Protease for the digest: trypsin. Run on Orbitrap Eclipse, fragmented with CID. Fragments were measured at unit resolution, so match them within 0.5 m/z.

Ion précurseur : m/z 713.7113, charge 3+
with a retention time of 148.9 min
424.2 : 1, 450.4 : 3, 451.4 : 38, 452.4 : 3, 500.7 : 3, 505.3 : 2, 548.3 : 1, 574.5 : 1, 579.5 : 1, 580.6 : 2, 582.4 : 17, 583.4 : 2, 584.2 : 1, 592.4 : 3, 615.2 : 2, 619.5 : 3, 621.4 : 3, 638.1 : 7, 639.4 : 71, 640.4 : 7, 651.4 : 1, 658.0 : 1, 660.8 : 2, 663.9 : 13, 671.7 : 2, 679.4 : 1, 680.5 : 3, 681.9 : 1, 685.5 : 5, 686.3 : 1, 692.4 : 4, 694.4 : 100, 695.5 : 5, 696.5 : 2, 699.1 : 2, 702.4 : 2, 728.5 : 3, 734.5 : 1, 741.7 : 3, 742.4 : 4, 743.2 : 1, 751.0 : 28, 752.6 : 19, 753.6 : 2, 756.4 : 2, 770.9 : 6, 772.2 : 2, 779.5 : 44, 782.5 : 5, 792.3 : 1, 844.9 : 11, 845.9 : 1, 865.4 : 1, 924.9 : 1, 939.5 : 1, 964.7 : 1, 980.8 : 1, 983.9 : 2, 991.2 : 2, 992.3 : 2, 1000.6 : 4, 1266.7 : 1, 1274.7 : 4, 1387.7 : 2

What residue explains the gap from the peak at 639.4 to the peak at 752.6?
With a residue mass of 113.1, leucine or isoleucine (L/I) matches the gap of 113.2.

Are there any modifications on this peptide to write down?
Yes, the peptide bears a TMTpro tag on the N-terminus, dioxidation on W5, carbamidomethylation on C6 and a TMTpro tag on K12.

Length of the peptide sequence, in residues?
Number of residues: 12.

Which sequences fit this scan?
(tmtpro)-SLNYW(diox)C(cam)NLLGMK(tmtpro)
How sure: 90%
Next best: nothing close

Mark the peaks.
y1 at 451.4, y1 M+1 at 452.4, b2 at 505.3, y2 at 582.4, y2 M+1 at 583.4, b3 at 619.5, y3-H2O at 621.4, b7^2 at 638.1, y3 at 639.4, y3 M+1 at 640.4, b8-H2O^2 at 685.5, b8^2 at 694.4, b9^2 at 751.0, y4 at 752.6, y4 M+1 at 753.6, b10^2 at 779.5, b4 at 782.5, b11^2 at 844.9, b5 at 1000.6, b7 at 1274.7

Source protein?
Glyoxalase domain-containing protein 4 (GLOD4, Q9HC38), residues 166 to 177.

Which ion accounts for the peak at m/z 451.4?
m/z 451.4 represents y1, namely the last residue (K), charge 1+.

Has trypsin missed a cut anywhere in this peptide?
No.

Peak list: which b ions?
b2, b3, b4, b5, b7, b8, b9, b10 and b11.